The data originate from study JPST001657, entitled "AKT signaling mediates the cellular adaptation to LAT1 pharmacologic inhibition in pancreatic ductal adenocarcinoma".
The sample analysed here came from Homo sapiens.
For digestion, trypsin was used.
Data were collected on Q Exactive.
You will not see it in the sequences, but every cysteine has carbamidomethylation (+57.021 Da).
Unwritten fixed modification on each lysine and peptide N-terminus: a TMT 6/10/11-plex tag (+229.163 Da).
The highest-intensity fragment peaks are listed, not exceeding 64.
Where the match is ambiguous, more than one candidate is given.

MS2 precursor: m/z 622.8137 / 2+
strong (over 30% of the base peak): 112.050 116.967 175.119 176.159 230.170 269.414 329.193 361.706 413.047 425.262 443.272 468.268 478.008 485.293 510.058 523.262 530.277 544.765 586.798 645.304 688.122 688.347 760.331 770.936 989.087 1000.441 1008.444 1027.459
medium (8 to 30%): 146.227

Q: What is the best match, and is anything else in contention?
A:
1. NADDDRGPR | secure

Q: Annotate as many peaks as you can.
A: 230.170 intact tag | 645.304 b4 | 329.193 y3 | 760.331 b5 | 485.293 y4 | 468.268 y4-NH3 | 530.277 b3 | 175.119 y1

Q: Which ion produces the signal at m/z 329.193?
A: At m/z 329.193 the ion is y3, which denotes the last 3 residues (GPR), charge 1+.